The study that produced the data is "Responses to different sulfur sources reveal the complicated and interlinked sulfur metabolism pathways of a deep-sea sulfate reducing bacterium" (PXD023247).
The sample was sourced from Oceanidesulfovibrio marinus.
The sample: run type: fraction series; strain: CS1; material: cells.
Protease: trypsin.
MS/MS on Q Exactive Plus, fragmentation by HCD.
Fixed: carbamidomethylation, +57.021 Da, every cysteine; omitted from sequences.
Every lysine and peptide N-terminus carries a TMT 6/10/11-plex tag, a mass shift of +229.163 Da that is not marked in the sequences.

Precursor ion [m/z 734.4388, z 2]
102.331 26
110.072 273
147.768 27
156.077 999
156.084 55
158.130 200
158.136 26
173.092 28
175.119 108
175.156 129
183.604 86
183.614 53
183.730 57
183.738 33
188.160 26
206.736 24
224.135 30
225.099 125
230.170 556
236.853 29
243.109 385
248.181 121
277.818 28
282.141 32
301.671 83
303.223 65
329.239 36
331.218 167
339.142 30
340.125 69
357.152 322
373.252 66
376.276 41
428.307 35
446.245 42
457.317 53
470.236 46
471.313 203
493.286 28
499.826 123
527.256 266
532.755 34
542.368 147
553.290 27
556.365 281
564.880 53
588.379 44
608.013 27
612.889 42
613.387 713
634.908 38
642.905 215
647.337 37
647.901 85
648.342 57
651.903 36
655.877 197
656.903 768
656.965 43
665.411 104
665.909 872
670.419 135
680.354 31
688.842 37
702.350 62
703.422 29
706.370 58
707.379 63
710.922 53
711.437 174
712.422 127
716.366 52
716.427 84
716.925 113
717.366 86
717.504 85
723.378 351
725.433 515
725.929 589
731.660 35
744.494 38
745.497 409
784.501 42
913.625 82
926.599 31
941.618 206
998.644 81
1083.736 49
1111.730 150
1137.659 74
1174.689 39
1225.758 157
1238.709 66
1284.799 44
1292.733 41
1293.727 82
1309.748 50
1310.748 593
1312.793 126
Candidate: TGKPVGINSH, confident, 99%
Precursor error: +1.3 ppm
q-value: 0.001
Organism: Oceanidesulfovibrio marinus
Neutral mass: 1466.863 Da
Specificity: one end was not made by the enzyme
Peak identities: H immonium = 110.07 | y1 = 156.08 | y2-H2O = 225.10 | whole tag = 230.17 | y2 = 243.11 | a1 = 303.22 | b1 = 331.22 | y3-H2O = 339.14 | y3-NH3 = 340.13 | y3 = 357.15 | y4 = 470.24 | b5²⁺ = 471.31 | b6²⁺ = 499.83 | y5 = 527.26 | b7²⁺ = 556.37 | b8²⁺ = 613.39 | b9-H2O²⁺ = 647.90 | b9²⁺ = 656.90 | a3 = 717.50 | y7 = 723.38 | precursor-H2O²⁺ = 725.43 | precursor-NH3²⁺ = 725.93 | b3 = 745.50 | a5 = 913.63 | b5 = 941.62 | b6 = 998.64 | b7 = 1111.73 | y9 = 1137.66 | b8 = 1225.76 | a9 = 1284.80 | b9 = 1312.79